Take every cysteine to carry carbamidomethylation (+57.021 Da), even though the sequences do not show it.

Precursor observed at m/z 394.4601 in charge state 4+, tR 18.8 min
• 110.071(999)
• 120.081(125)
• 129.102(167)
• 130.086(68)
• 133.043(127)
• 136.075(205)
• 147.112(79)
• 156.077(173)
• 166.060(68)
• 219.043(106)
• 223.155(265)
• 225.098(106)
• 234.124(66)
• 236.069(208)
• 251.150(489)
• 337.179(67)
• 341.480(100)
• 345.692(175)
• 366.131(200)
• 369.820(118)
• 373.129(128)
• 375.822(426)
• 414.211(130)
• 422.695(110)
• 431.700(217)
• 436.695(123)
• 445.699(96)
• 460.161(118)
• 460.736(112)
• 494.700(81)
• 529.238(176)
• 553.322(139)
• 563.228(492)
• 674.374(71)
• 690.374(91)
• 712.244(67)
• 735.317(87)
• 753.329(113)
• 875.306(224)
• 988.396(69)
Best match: LHYQLTEHQRIH
Conf.: firm
Not ruled out: none found
Mods: none
Monoisotopic mass: 1573.8114 Da
Bond coverage: 6 of 11
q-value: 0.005
Termini: one end was not made by the enzyme
Annotated peaks:
immonium H 110.071
immonium Y 136.075
y1 156.077
a2 223.155
b2 251.150
y5-NH3++ 337.179
y5++ 345.692
b3 414.211
y7++ 460.736
y4 553.322
y5 690.374

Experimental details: Measured on Orbitrap Fusion ETD (HCD). Sample: chemically synthesised peptides.